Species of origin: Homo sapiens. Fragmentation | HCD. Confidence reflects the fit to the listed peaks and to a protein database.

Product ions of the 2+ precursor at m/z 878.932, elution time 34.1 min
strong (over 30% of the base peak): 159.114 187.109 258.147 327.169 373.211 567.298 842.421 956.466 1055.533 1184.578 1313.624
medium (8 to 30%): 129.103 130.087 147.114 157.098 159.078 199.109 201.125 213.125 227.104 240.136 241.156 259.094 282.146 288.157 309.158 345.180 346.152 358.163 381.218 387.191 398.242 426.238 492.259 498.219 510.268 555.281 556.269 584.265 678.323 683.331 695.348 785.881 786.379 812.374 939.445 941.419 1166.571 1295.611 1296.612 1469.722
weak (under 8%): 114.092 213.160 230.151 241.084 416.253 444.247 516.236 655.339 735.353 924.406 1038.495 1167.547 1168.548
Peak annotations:
  373.211 y3
  956.466 y8
  159.114 a2
  327.169 b4-H2O
  1313.624 y11
  1055.533 y9
  187.109 b2
  1184.578 y10
  842.421 y7
  258.147 y2-H2O
  567.298 y5
  129.103 y1-H2O
  426.238 b5-H2O
  227.104 PE internal
  345.180 b4
  159.078 TG internal
  510.268 y4
  1296.612 y11-H2O 13C
  678.323 y6-NH3
  1295.611 y11-H2O
  786.379 y14^2+ 13C
  695.348 y6
  147.114 y1
  259.094 EE internal
  358.163 VEE internal
  939.445 y8-NH3
  1166.571 y10-H2O
  199.109 PE-CO internal
  555.281 b6-H2O
  288.157 b3
  492.259 y4-H2O
  201.125 VT internal
  1469.722 y13
  157.098 GV internal
  130.087 y1-NH3
  387.191 TGVE internal
  785.881 y14^2+
  735.353 y13^2+
  444.247 b5
  416.253 a5
  241.084 EE-H2O internal
  1168.548 y10-NH3 13C
  1167.547 y10-NH3
Call: SVTGVEEVNFQGHPEK
Confidence: 0.99
Not ruled out: nothing close
Molecular formula: C76H117N21O27
Share of listed intensity explained: 81%
Species: Homo sapiens
Observed mass: 1755.849 Da
Order taken from the database: S1-V2, P14-E15